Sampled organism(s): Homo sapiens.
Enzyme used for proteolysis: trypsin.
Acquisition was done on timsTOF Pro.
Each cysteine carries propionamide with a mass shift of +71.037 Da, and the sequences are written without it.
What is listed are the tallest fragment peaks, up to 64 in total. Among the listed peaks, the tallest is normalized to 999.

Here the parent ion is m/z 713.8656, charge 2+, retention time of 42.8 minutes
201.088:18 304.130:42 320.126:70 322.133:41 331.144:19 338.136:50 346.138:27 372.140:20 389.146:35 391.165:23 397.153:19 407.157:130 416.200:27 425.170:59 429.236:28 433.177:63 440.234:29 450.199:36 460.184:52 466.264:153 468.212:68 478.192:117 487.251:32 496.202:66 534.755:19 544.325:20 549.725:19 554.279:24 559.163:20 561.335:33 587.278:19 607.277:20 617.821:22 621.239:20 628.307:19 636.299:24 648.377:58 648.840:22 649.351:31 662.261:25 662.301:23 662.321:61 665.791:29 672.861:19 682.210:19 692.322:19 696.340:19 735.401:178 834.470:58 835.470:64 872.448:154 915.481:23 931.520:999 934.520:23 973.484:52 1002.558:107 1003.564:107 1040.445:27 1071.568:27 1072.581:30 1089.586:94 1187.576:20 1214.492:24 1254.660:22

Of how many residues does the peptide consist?
Peptide length = 14 residues.

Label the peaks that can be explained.
mz,ion
561.335,y5
648.377,y6 +S
735.401,y7 +S
834.470,y8 +V
931.520,y9 +P
466.264,y9++
1002.558,y10 +A
1089.586,y11 +S
338.136,b3 +SSY
425.170,b4 +S
496.202,b5 +A
692.322,b7 +PV
1071.568,y11-H2O
1072.581,y11-NH3
617.821,y12-H2O++
320.126,b3-H2O
407.157,b4-H2O
478.192,b5-H2O
468.212,a5
1003.564,y10 isotope

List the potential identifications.
SSYSAPVSSSLSVR, 99%

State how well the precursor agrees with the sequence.
The m/z should be 713.8623 in theory, so the error is +4.7 ppm.

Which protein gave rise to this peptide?
Neurofilament light polypeptide (NEFL, P07196), residues 41 to 54.

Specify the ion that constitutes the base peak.
The peak at m/z 931.520 belongs to y9, i.e. the last 9 residues (PVSSSLSVR), charge 1+.